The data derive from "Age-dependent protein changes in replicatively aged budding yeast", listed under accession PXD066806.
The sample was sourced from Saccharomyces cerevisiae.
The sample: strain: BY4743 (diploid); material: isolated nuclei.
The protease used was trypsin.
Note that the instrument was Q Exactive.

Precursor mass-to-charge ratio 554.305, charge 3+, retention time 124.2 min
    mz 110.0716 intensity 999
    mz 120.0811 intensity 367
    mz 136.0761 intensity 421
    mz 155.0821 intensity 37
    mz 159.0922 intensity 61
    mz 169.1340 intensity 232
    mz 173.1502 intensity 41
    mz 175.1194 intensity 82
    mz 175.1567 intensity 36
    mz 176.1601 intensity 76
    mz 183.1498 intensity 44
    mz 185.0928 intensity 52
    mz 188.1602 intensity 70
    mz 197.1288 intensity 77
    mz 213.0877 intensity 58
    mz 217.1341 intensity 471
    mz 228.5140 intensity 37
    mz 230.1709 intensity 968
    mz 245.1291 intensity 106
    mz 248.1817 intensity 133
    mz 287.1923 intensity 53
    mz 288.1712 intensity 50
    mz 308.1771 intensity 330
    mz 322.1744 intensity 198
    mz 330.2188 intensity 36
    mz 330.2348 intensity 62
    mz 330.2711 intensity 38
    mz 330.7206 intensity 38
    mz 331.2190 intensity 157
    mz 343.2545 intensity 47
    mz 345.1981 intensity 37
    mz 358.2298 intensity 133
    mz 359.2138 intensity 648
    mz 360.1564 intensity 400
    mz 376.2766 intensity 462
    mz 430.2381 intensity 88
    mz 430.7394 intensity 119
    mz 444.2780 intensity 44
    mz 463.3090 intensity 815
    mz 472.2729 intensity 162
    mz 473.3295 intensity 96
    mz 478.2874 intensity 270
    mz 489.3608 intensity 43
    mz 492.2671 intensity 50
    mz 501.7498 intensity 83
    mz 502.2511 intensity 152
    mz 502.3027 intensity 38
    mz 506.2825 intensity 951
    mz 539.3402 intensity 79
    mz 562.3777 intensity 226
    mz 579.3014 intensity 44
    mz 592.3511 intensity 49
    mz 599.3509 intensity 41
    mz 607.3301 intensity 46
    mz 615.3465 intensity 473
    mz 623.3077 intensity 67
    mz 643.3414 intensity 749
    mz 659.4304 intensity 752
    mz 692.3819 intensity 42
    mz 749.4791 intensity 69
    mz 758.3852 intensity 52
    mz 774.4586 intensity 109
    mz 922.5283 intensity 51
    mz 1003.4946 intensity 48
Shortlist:
  [+229.1629]-EFHPFDPVSK[+229.1629] (high, 99%)
Modified residues: a TMT 6/10/11-plex tag on the N-terminus and a TMT 6/10/11-plex tag on K10
Theoretical neutral mass: 1659.9026 Da
Intensity explained: 75%
Backbone bonds with an ion: 8 of 9
Order not fixed by the main ion series: P4-F5
Peak assignments: immonium H = 110.0716, immonium F = 120.0811, int(PV-CO) = 169.1340, int(DP-CO) = 185.0928, int(PV) = 197.1288, int(DP) = 213.0877, int(PF-CO) = 217.1341, whole tag = 230.1709, int(PF) = 245.1291, b3^2 = 322.1744, y4^2 = 330.2188, a1 = 331.2190, b1 = 359.2138, int(PFD) = 360.1564, y1 = 376.2766, y2 = 463.3090, a2 = 478.2874, b6^2 = 501.7498, b2 = 506.2825, y3 = 562.3777, a3 = 615.3465, b3 = 643.3414, y4 = 659.4304, y5 = 774.4586